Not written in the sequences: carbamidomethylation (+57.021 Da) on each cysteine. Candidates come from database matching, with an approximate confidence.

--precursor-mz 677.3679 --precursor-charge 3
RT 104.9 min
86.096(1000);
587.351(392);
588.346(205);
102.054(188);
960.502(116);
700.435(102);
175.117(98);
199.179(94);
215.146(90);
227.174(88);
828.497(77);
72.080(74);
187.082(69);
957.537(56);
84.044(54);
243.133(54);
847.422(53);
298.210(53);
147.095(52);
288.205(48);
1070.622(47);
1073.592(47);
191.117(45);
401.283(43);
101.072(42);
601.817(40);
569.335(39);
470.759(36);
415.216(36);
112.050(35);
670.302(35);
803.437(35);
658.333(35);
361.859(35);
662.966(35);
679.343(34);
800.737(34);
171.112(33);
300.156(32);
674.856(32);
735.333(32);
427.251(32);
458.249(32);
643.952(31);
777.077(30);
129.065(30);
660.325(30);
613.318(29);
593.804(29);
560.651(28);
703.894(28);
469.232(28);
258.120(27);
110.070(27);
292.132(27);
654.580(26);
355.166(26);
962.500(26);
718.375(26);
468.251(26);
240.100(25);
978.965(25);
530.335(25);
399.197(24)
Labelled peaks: immonium L/I 86.10, y5+ 587.35, immonium E 102.05, b8+ 960.50, y6+ 700.44, y1+ 175.12, a2+ 199.18, b2+ 227.17, y7+ 828.50, y8+ 957.54, immonium E-H2O 84.04, internal EI 243.13, b7+ 847.42, b3+ 298.21, y2+ 288.21, y9+ 1070.62, b9+ 1073.59, y3+ 401.28, immonium Q 101.07, y5-H2O+ 569.34, y8-NH3++ 470.76, internal IG 171.11, internal IGE 300.16, b4+ 427.25, internal YQ 292.13, b6+ 718.38, y4+ 530.34
Best match: LLAEYQEILEQIGELIR
Probability: 90%
Molecular formula: C92H152N22O29; Theoretical neutral mass: 2029.1096 Da; Bond coverage: 14 of 16; Source protein: DNA gyrase subunit A (gyrA, A0ABR6V7E7); Species: Pseudomonas taiwanensis; Measured neutral mass: 2029.082 Da

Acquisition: The material is from Pseudomonas taiwanensis. Experimental condition: strain: VLB120; material: cells. Enzyme: trypsin. Spectra were acquired on 6550 iFunnel Q-TOF LC/MS.